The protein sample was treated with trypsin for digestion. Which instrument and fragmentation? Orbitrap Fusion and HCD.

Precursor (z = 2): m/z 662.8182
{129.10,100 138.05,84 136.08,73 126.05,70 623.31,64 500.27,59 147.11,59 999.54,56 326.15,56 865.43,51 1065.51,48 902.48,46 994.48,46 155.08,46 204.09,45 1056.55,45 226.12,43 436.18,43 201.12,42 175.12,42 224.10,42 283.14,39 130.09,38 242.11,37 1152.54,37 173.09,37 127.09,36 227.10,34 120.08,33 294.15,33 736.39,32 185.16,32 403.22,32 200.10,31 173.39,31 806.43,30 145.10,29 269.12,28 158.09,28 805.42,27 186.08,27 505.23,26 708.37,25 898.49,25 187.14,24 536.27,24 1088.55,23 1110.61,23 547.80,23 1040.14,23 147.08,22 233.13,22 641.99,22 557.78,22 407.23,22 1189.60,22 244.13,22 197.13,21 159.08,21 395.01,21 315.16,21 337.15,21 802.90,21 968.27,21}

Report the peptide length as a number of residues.
12 residues in total.

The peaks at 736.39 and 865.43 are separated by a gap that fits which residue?
With a residue mass of 129.04, glutamate (E) matches the gap of 129.04.

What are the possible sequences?
#1 ATSAEEISEIM(+15.99)K | 0.99

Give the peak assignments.
y(1)-H2O 129.10 | y(1)-NH3 130.09 | a(2) 145.10 | y(1) 147.11 | b(2)-H2O 155.08 | b(2) 173.09 | b(3)-H2O 242.11 | y(2) 294.15 | y(3) 407.23 | y(4) 536.27 | y(5) 623.31 | y(6) 736.39 | y(7) 865.43 | y(8) 994.48 | y(9) 1065.51 | y(10)-CH4SO 1088.55 | y(10) 1152.54 | y(11)-CH4SO 1189.60

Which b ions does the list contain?
b2.

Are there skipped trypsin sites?
The peptide contains none.